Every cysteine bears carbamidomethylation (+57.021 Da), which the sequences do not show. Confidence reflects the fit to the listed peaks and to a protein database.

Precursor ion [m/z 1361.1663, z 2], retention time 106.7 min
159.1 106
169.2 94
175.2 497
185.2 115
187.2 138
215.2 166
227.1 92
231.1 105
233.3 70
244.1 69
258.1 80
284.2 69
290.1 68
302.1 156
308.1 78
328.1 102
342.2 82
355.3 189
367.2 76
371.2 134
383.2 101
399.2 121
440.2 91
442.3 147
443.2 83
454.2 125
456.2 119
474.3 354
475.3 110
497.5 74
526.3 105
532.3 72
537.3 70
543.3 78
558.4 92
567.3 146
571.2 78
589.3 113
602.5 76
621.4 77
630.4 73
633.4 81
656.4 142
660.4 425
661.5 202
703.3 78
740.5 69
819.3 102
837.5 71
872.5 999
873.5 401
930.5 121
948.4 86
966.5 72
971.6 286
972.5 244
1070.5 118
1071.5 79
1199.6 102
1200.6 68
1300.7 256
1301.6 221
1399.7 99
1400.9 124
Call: TLSATEAYEWGLVTEVVPDADLADR
Reliability: very high
PTMs: none
Molecular formula: C120H185N29O43
Precursor error: -0.0 ppm
Cleavages seen: 14 of 24
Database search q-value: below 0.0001
Order not shown by the fragments: T1-L2, A4-Y8, W10-L12, P18-D19, D21-A23
Assigned peaks:
159.1 106 Imm-W
169.2 94 ?
175.2 497 y(1)+
185.2 115 ?
187.2 138 a(2)+
215.2 166 b(2)+
227.1 92 ?
231.1 105 ?
233.3 70 ?
244.1 69 ?
258.1 80 ?
284.2 69 b(3)-H2O+
290.1 68 y(2)+
302.1 156 b(3)+
308.1 78 ?
328.1 102 ?
342.2 82 ?
355.3 189 b(4)-H2O+
367.2 76 ?
371.2 134 ?
383.2 101 ?
399.2 121 ?
440.2 91 ?
442.3 147 ?
443.2 83 ?
454.2 125 ?
456.2 119 b(5)-H2O+ or y(4)-H2O+
474.3 354 y(4)+ or b(5)+
475.3 110 ?
497.5 74 ?
526.3 105 ?
532.3 72 ?
537.3 70 ?
543.3 78 ?
558.4 92 ?
567.3 146 ?
571.2 78 y(5)-H2O+
589.3 113 y(5)+
602.5 76 ?
621.4 77 ?
630.4 73 ?
633.4 81 ?
656.4 142 b(7)-H2O+
660.4 425 y(6)+
661.5 202 y(6)+ M+1
703.3 78 ?
740.5 69 ?
819.3 102 b(8)-H2O+
837.5 71 b(8)+
872.5 999 y(8)+
873.5 401 y(8)+ M+1
930.5 121 ?
948.4 86 b(9)-H2O+
966.5 72 b(9)+
971.6 286 y(9)+
972.5 244 ?
1070.5 118 y(10)+
1071.5 79 y(10)+ M+1
1199.6 102 y(11)+
1200.6 68 y(11)+ M+1
1300.7 256 y(12)+
1301.6 221 y(12)+ M+1
1399.7 99 y(13)+
1400.9 124 ?

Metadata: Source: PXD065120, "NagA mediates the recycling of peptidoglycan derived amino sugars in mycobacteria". Source species: Mycolicibacterium smegmatis. Proteins were cut into peptides with trypsin. Measured on Orbitrap Fusion. Fragment masses are of low resolution, good to about 0.5 m/z.